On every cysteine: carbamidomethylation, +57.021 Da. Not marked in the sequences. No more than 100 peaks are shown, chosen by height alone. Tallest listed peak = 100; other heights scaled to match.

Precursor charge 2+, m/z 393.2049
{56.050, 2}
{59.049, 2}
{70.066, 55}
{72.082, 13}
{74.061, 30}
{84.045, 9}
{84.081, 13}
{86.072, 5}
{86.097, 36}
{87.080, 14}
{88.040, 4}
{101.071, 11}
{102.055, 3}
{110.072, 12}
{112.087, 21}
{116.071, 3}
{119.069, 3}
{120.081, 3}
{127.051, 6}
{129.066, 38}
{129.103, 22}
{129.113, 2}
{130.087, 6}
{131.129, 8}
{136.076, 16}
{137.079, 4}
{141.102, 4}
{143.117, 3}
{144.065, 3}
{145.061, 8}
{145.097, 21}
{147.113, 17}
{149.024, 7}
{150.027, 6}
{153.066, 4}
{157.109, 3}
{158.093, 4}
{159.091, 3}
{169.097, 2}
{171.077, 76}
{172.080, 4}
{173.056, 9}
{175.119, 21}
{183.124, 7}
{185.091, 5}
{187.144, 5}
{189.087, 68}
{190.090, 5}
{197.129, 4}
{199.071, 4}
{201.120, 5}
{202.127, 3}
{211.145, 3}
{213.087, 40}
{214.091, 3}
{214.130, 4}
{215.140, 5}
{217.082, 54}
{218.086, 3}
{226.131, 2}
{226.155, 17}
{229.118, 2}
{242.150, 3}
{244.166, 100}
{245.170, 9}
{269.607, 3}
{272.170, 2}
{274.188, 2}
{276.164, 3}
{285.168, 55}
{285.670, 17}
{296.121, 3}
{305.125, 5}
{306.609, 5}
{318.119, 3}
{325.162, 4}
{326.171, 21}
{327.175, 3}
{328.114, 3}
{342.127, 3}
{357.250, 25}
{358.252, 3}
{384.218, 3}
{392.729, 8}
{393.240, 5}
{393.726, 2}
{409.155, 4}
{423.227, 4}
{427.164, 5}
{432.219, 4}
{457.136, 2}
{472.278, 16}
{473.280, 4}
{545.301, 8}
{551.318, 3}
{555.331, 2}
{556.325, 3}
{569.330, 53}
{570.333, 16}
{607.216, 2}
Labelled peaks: 147.113 = y1+, 244.166 = y2+, 357.250 = y3+, 472.278 = y4+, 569.330 = y5+, 285.168 = y5++, 217.082 = b2+, 129.103 = y1-H2O+, 130.087 = y1-NH3+, 226.155 = y2-H2O+, 551.318 = y5-H2O+, 276.164 = y5-H2O++, 199.071 = b2-H2O+, 296.121 = b3-H2O+, 74.061 = a1+, 189.087 = a2+, 185.091 = int(DP-CO), 211.145 = int(LP), 213.087 = int(DP), 229.118 = int(DL), 326.171 = int(PDL), 328.114 = int(DPD), 423.227 = int(PDLP), 70.066 = immonium P, 84.081 = immonium K-NH3, 86.097 = immonium L/I, 88.040 = immonium D, 190.090 = a2+ M+1, 214.091 = int(DP) M+1, 218.086 = b2+ M+1, 245.170 = y2+ M+1, 285.670 = y5++ M+1, 327.175 = int(PDL) M+1, 358.252 = y3+ M+1, 473.280 = y4+ M+1, 570.333 = y5+ M+1
Proposed sequence: TDPDLPK, probability 0.99
Molecular formula: C34H56N8O13
Share of listed intensity explained: 61%
Backbone bonds with an ion: 5 of 6
Protein: Acyl-CoA dehydrogenase (FRAAL0378, Q0RTP4)
Organism: Frankia alni
Neutral mass: 784.395 Da
Order taken from the database: T1-D2

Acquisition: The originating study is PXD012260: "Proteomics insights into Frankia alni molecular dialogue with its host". Organism(s): Frankia alni ACN14a. Conditions of this sample: strain: ACN14a. The sample was digested using trypsin. MS/MS acquired on Q Exactive.